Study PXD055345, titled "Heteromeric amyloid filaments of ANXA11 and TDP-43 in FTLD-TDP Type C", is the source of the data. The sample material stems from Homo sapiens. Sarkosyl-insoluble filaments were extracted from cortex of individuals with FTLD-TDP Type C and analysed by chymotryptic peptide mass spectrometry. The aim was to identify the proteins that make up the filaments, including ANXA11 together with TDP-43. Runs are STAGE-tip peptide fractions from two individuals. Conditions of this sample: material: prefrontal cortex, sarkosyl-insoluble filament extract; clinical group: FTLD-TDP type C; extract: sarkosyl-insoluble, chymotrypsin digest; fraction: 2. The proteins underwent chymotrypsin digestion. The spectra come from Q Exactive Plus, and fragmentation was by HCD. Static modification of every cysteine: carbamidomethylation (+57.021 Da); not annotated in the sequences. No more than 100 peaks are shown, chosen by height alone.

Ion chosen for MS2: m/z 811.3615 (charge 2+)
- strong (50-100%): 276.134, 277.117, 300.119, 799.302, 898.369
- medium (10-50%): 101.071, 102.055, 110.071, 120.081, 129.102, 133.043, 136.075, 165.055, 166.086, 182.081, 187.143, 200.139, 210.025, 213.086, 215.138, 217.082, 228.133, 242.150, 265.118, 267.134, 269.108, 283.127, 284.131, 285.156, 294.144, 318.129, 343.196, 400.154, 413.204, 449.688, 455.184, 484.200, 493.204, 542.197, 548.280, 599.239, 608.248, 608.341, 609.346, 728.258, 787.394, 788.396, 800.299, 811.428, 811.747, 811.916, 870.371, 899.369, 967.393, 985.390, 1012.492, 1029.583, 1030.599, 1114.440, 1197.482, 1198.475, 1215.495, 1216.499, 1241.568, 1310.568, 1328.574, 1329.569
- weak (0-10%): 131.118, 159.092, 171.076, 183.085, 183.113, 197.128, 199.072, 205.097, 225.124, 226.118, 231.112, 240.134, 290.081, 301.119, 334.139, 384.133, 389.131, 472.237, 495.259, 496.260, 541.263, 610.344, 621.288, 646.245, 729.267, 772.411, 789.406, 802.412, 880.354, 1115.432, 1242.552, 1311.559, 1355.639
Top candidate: HMDASGEAVSETLQF (confidence 99%)
Mods: none; Theoretical neutral mass: 1620.7090 Da; Intensity explained: 60%; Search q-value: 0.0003; Order not fixed by the main ion series: H1-M2, A4-S5, G6-E7
Assigned peaks: 101.071 [immonium Q], 102.055 [immonium E], 110.071 [immonium H], 120.081 [immonium F], 166.086 [y1], 187.143 [int(TL-CO)], 197.128 [int(TL-H2O)], 199.072 [int(SE-H2O)], 215.138 [int(TL)], 217.082 [int(SE)], 242.150 [int(LQ)], 269.108 [b2], 276.134 [y2-H2O], 277.117 [y2-NH3], 294.144 [y2], 300.119 [int(SET-H2O)], 301.119 [int(SET-H2O) 13C], 318.129 [int(SET)], 343.196 [int(TLQ)], 384.133 [b3], 400.154 [b8(2+)], 449.688 [b9(2+)], 472.237 [int(ETLQ)], 484.200 [b10-H2O(2+)], 493.204 [b10(2+)], 542.197 [b5], 599.239 [b12-H2O(2+)], 608.248 [b12(2+)], 728.258 [b7], 729.267 [b7 13C], 799.302 [b8], 800.299 [b8 13C], 870.371 [a9], 880.354 [b9-H2O], 898.369 [b9], 899.369 [b9 13C], 967.393 [b10-H2O], 1114.440 [b11], 1197.482 [b12-H2O], 1198.475 [b12-H2O 13C], 1215.495 [b12], 1216.499 [b12 13C], 1310.568 [b13-H2O], 1328.574 [b13], 1329.569 [b13 13C]